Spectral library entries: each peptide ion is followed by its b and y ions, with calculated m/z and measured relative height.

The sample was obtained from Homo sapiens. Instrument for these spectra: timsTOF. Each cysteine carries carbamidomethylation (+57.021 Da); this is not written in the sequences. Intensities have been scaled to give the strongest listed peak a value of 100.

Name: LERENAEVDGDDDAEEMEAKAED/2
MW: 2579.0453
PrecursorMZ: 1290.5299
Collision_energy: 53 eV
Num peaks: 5
533.257 73 y5
662.299 100 y6
1228.544 69 b11
1343.571 44 b12
1524.564 68 y14

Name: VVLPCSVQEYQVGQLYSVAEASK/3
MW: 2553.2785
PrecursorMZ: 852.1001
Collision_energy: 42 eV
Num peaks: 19
234.145 47 y2
312.228 76 b3
434.225 75 y4
505.262 64 y5
548.288 72 y10 2+
569.312 36 b5
604.330 31 y6
656.344 95 b6
691.362 58 y7
755.412 73 b7
854.425 51 y8
883.471 70 b8
967.509 45 y9
1012.513 53 b9
1095.568 50 y10
1122.036 100 y20 2+
1152.589 55 y11
1175.577 55 b10
1251.658 17 y12

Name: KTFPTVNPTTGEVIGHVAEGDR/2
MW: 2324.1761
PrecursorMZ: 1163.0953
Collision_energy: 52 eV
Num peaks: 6
547.247 100 y5
646.315 67 y6
674.387 60 b6
783.374 59 y7
788.430 49 b7
1238.612 9 y12

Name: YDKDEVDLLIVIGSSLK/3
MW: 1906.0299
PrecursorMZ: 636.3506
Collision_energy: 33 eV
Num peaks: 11
433.182 55 b7 2+
491.282 50 y5
546.266 97 b9 2+
604.366 100 y6
703.435 53 y7
750.330 33 b6
816.519 37 y8
865.357 54 b7
929.603 40 y9
978.441 37 b8
1091.526 18 b9

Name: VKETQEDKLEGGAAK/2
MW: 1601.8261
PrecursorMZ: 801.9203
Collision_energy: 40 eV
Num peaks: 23
289.187 58 y3
346.208 43 y4
357.213 51 b3
403.230 68 y5
458.261 29 b4
532.273 100 y6
586.320 33 b5
645.357 41 y7
715.362 42 b6
773.452 71 y8
830.389 29 b7
888.479 90 y9
958.484 28 b8
1017.521 45 y10
1071.568 34 b9
1145.580 50 y11
1200.611 42 b10
1246.627 12 y12
1257.632 20 b11
1314.654 34 b12
1375.670 53 y13
1385.691 52 b13
1456.728 13 b14

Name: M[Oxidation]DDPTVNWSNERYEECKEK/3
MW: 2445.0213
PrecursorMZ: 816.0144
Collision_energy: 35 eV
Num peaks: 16
263.070 79 b2
378.097 85 b3
564.281 100 y4
576.197 82 b5
675.265 89 b6
692.812 91 y10 2+
736.328 78 y11 2+
829.367 55 y12 2+
886.389 82 y13 2+
935.923 56 y14 2+
985.430 84 y7
986.447 73 y15 2+
1021.896 100 b16 2+
1034.973 9 y16 2+
1092.487 54 y17 2+
1150.000 34 y18 2+

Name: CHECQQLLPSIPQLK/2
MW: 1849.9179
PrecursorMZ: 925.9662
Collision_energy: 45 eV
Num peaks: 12
260.197 94 y2
427.139 65 b3
485.308 100 y4
587.170 83 b4
685.424 46 y6
715.229 36 b5
782.477 35 y7
895.561 12 y8
956.371 45 b7
1069.455 51 b8
1253.540 35 b10
1366.624 46 b11